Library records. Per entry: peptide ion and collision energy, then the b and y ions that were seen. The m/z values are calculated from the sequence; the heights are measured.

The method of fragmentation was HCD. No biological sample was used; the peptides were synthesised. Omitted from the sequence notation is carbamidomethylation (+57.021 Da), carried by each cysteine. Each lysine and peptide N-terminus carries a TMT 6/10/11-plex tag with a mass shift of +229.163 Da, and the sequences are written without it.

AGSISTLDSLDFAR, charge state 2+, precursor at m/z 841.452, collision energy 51
<peaks>
• 175.119=100 <y1+>
• 246.156=15 <y2+>
• 301.207=32 <b1+>
• 358.229=31 <b2+>
• 393.224=57 <y3+>
• 445.261=76 <b3+>
• 508.251=4 <y4+>
• 558.345=25 <b4+>
• 621.336=2 <y5+>
• 645.377=24 <b5+>
• 708.367=14 <y6+>
• 746.425=12 <b6+>
• 859.509=2 <b7+>
• 974.536=8 <b8+>
</peaks>

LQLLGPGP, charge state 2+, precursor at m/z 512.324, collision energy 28
<peaks>
• 116.071=25 <y1+>
• 173.092=16 <y2+>
• 270.145=66 <y3+>
• 327.166=36 <y4+>
• 343.254=3 <b1+>
• 440.250=3 <y5+>
• 471.313=12 <b2+>
• 584.397=30 <b3+>
• 697.481=64 <b4+>
• 754.502=100 <b5+>
• 908.577=28 <b7+>
</peaks>

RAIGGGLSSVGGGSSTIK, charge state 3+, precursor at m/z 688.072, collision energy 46
<peaks>
• 193.639=5 <b1++>
• 229.158=3 <b2++>
• 285.700=1 <b3++>
• 314.211=2 <b4++>
• 342.721=5 <b5++>
• 371.232=30 <b6++>
• 376.276=100 <y1+>
• 386.271=14 <b1+>
• 427.774=21 <b7++>
• 471.290=25 <b8++>
• 489.360=32 <y2+>
• 514.806=14 <b9++>
• 564.340=1 <b10++>
• 570.393=2 <b3+>
• 590.407=14 <y3+>
• 592.851=3 <b11++>
• 621.362=2 <b12++>
• 627.414=1 <b4+>
• 649.873=1 <b13++>
• 677.440=7 <y4+>
• 684.435=3 <b5+>
• 741.457=15 <b6+>
• 764.472=3 <y5+>
• 821.493=2 <y6+>
• 854.541=4 <b7+>
• 878.514=3 <y7+>
• 935.536=7 <y8+>
• 941.573=3 <b8+>
• 1028.605=4 <b9+>
</peaks>

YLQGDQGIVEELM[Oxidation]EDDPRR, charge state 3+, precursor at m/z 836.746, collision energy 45
<peaks>
• 166.114=2 <y2++>
• 175.119=81 <y1+>
• 214.640=100 <y3++>
• 329.667=1 <y5++>
• 331.220=2 <y2+>
• 393.234=52 <b1+>
• 428.273=54 <y3+>
• 506.318=44 <b2+>
• 543.300=4 <y4+>
• 634.376=31 <b3+>
• 658.327=1 <y5+>
• 691.398=12 <b4+>
• 806.425=52 <b5+>
• 934.483=18 <b6+>
• 991.505=47 <b7+>
• 1104.589=9 <b8+>
• 1203.657=2 <b9+>
• 1332.700=1 <b10+>
</peaks>

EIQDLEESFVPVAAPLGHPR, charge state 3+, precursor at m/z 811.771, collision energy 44
<peaks>
• 175.119=6 <y1+>
• 272.172=12 <y2+>
• 338.698=1 <y6++>
• 359.213=22 <b1+>
• 409.231=2 <y3+>
• 466.252=4 <y4+>
• 472.297=21 <b2+>
• 579.336=3 <y5+>
• 600.355=16 <b3+>
• 676.389=17 <y6+>
• 715.382=100 <b4+>
• 747.426=8 <y7+>
• 818.463=15 <y8+>
• 828.466=27 <b5+>
• 917.532=6 <y9+>
• 957.509=25 <b6+>
• 1014.584=46 <y10+>
• 1086.552=13 <b7+>
• 1113.653=3 <y11+>
• 1173.584=9 <b8+>
• 1260.721=1 <y12+>
</peaks>

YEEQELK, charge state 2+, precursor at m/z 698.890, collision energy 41
<peaks>
• 376.276=100 <y1+>
• 393.234=49 <b1+>
• 489.360=70 <y2+>
• 522.276=71 <b2+>
• 618.402=29 <y3+>
• 651.319=58 <b3+>
• 746.461=33 <y4+>
• 779.377=52 <b4+>
• 875.504=24 <y5+>
• 908.420=88 <b5+>
• 1004.546=33 <y6+>
• 1021.504=30 <b6+>
</peaks>

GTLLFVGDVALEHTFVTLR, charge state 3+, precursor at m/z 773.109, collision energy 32
<peaks>
• 175.119=15 <y1+>
• 389.251=15 <y3+>
• 437.251=31 <y7++>
• 488.319=8 <y4+>
• 501.323=23 <b3+>
• 501.772=8 <y8++>
• 558.314=15 <y9++>
• 593.833=23 <y10++>
• 614.407=85 <b4+>
• 635.388=38 <y5+>
• 643.367=23 <y11++>
• 736.435=62 <y6+>
• 761.476=100 <b5+>
• 791.446=23 <b13++>
• 841.969=15 <b14++>
• 860.544=31 <b6+>
• 873.494=69 <y7+>
• 1002.537=69 <y8+>
• 1032.593=77 <b8+>
• 1115.621=31 <y9+>
• 1131.661=15 <b9+>
• 1186.658=38 <y10+>
</peaks>

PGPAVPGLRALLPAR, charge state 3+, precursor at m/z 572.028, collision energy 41
<peaks>
• 175.119=100 <y1+>
• 343.209=30 <y3+>
• 384.244=42 <b2+>
• 398.761=6 <y7++>
• 456.293=13 <y4+>
• 532.340=20 <y10++>
• 537.835=12 <b9++>
• 552.334=100 <b4+>
• 569.377=20 <y5+>
• 573.353=12 <b10++>
• 581.875=6 <y11++>
• 629.895=33 <b11++>
• 640.414=45 <y6+>
• 651.403=65 <b5+>
• 665.919=26 <y13++>
• 686.437=42 <b12++>
• 694.430=20 <y14++>
• 734.964=10 <b13++>
• 770.482=29 <b14++>
• 805.477=14 <b7+>
• 918.561=6 <b8+>
• 1063.673=25 <y10+>
• 1145.699=10 <b10+>
</peaks>

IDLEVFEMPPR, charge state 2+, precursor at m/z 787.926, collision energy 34
<peaks>
• 175.119=28 <y1+>
• 272.172=9 <y2+>
• 343.254=77 <b1+>
• 369.224=55 <y3+>
• 458.281=93 <b2+>
• 500.265=90 <y4+>
• 571.365=23 <b3+>
• 629.308=7 <y5+>
• 700.408=71 <b4+>
• 776.376=13 <y6+>
• 799.476=73 <b5+>
• 875.444=37 <y7+>
• 946.545=40 <b6+>
• 1004.487=18 <y8+>
• 1075.587=100 <b7+>
• 1117.571=71 <y9+>
• 1206.628=33 <b8+>
• 1232.598=58 <y10+>
• 1303.681=2 <b9+>
• 1400.733=8 <b10+>
</peaks>

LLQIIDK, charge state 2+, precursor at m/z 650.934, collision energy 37
<peaks>
• 343.254=76 <b1+>
• 376.276=100 <y1+>
• 456.338=48 <b2+>
• 491.303=33 <y2+>
• 584.397=69 <b3+>
• 604.387=36 <y3+>
• 697.481=37 <b4+>
• 717.471=26 <y4+>
• 810.565=12 <b5+>
• 845.529=18 <y5+>
• 925.592=29 <b6+>
• 958.613=25 <y6+>
</peaks>

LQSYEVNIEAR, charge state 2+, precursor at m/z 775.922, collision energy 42
<peaks>
• 175.119=81 <y1+>
• 246.156=100 <y2+>
• 343.254=58 <b1+>
• 375.199=10 <y3+>
• 471.313=39 <b2+>
• 488.283=7 <y4+>
• 558.345=37 <b3+>
• 602.326=8 <y5+>
• 701.394=19 <y6+>
• 721.408=27 <b4+>
• 830.437=6 <y7+>
• 850.451=61 <b5+>
• 949.519=16 <b6+>
• 993.500=7 <y8+>
• 1063.562=19 <b7+>
• 1080.532=9 <y9+>
• 1176.646=2 <b8+>
• 1208.591=7 <y10+>
• 1376.726=2 <b10+>
</peaks>